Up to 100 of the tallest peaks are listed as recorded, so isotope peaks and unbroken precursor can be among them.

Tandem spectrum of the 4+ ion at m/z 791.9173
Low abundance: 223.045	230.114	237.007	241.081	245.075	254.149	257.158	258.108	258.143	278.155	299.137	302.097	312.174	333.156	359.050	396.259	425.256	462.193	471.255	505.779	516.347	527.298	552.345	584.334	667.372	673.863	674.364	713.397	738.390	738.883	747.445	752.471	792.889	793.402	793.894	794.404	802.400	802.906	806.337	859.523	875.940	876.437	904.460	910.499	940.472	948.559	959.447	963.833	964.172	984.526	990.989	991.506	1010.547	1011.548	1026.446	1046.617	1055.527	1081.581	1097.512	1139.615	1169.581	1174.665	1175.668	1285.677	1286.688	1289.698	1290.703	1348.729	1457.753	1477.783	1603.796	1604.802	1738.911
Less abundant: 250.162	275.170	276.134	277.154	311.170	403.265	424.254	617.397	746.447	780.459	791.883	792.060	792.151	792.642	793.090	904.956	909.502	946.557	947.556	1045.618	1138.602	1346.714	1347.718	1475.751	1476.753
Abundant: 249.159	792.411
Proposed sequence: YLPVNIKDIETAGFQEGDEVSLETLKQK
Assignment confidence: 99%
Mods: none
Share of listed intensity explained: 62%
Backbone bonds with an ion: 16 of 27
Protein: Large ribosomal subunit protein uL15c (RPL15, P25873)
Position in protein: 158-185
Protein's organism: Arabidopsis thaliana
Measured neutral mass: 3163.640 Da
Order taken from the database: Y1-L2, P3-A12, Q27-K28
Annotated peaks:
230.114 → internal TAG
245.075 → internal DE
249.159 → a2+
250.162 → a2+ isotope
257.158 → y2-H2O+
258.108 → internal QE
258.143 → y2-NH3+
275.170 → y2+
276.134 → internal FQ
277.154 → b2+
278.155 → b2+ isotope
302.097 → internal EGD
311.170 → internal PVN
312.174 → internal PVN isotope
333.156 → internal GFQ
403.265 → y3+
424.254 → internal LPVN
425.256 → internal LPVN isotope
471.255 → internal NIKD
516.347 → y4+
552.345 → internal PVNIK
584.334 → b10-H2O++
617.397 → y5+
667.372 → internal PVNIKD
673.863 → y12++
674.364 → y12++ isotope
738.390 → y13++
746.447 → y6+
747.445 → y6+ isotope
802.400 → y14++
802.906 → y14++ isotope
859.523 → y7+
875.940 → y15++
876.437 → y15++ isotope
904.460 → y16++
904.956 → y16++ isotope
946.557 → y8+
947.556 → y8+ isotope
948.559 → y8+ 2nd isotope
1045.618 → y9+
1046.617 → y9+ isotope
1174.665 → y10+
1175.668 → y10+ isotope
1289.698 → y11+
1290.703 → y11+ isotope
1346.714 → y12+
1347.718 → y12+ isotope
1348.729 → y12+ 2nd isotope
1457.753 → y13-H2O+
1475.751 → y13+
1476.753 → y13+ isotope
1603.796 → y14+
1604.802 → y14+ isotope

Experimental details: Taxon: Arabidopsis thaliana. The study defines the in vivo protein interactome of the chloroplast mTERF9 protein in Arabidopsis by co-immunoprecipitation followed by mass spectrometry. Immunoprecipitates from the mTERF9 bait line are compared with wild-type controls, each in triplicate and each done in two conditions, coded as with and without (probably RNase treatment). The proteins underwent trypsin digestion. The mass spectrometer was Q Exactive.